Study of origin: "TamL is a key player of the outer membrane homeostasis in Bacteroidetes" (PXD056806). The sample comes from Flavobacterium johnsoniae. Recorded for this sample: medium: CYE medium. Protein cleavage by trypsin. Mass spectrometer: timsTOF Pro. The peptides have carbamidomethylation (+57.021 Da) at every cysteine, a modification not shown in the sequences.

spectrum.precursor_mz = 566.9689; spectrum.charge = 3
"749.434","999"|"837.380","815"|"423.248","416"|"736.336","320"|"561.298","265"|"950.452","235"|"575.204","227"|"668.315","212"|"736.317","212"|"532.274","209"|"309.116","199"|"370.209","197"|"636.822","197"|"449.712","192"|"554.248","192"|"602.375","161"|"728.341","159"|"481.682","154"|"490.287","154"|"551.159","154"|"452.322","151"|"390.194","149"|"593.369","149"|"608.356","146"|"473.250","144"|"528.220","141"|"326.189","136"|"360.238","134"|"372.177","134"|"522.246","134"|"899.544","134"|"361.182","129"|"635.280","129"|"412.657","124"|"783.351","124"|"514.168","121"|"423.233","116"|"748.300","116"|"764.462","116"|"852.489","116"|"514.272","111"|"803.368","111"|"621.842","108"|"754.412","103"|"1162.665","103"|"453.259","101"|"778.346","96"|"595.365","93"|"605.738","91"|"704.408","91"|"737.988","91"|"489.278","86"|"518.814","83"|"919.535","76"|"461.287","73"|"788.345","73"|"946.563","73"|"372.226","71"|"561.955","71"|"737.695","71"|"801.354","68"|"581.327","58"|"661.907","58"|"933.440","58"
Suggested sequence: FKNVFLLTTNMQDK (prob. 0.99)
Modified residues: none; Formula: C77H123N19O22S; Theoretical neutral mass: 1697.8811 Da; Matched intensity: 37%; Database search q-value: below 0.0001; Protein: GCN5-related N-acetyltransferase (Fjoh_2015, A5FIB9); Residues: 258-271; Organism: Flavobacterium johnsoniae; Observed mass: 1697.885 Da; Order taken from the database: F1-V4, N10-M11, Q12-K14
Explained peaks:
749.434 → b6
837.380 → y7
423.248 → b7-NH3(2+)
736.336 → y6
561.298 → precursor-NH3(3+)
950.452 → y8
532.274 → y9(2+)
390.194 → y3
635.280 → y5
489.278 → b4
461.287 → a4
581.327 → b10-NH3(2+)
933.440 → y8-NH3